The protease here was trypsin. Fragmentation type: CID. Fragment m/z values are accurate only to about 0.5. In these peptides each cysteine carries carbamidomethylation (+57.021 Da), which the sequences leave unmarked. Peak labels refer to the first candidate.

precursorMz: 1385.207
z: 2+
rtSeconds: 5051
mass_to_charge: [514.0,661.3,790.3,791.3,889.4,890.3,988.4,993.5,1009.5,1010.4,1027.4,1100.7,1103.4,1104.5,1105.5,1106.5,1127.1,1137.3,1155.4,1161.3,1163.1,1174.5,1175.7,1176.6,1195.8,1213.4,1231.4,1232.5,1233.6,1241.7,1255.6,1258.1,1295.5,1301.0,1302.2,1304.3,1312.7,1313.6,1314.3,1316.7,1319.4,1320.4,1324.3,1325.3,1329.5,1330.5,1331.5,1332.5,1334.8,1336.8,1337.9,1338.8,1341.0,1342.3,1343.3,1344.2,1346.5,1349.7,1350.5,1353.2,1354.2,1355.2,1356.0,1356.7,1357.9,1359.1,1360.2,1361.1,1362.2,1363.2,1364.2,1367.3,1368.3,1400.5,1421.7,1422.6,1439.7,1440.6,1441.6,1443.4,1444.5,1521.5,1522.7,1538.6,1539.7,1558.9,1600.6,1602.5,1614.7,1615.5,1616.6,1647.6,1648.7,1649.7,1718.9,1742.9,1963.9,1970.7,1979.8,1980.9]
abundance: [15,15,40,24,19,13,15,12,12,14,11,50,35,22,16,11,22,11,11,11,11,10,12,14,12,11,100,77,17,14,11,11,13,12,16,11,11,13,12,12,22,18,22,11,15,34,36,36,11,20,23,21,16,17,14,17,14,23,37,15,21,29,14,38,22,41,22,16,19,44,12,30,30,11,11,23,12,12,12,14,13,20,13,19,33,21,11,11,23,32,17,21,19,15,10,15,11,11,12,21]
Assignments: 514.0 is y4+, 661.3 is y5+, 790.3 is y6+, 889.4 is y7+, 988.4 is y8+, 1103.4 is y9+, 1174.5 is y10+, 1231.4 is y11+, 1330.5 is y12+, 1614.7 is y15+, 1742.9 is y16+, 1027.4 is b9+, 1155.4 is b10+, 1439.7 is b13+, 1979.8 is b19+, 1010.4 is b9-NH3+, 1421.7 is b13-H2O+, 1422.6 is b13-NH3+, 791.3 is y6+ M+1, 890.3 is y7+ M+1, 1104.5 is y9+ M+1, 1232.5 is y11+ M+1, 1440.6 is b13+ M+1
Top hit: EAMNILQNLQGNIVGADVVEFNPQR
Estimated confidence: 99%
Mods: none
Molecular formula: C119H193N35O39S
Calculated mass: 2768.3916 Da
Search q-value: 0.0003
Order not fixed by the main ion series: E1-L9, G11-I13, N22-R25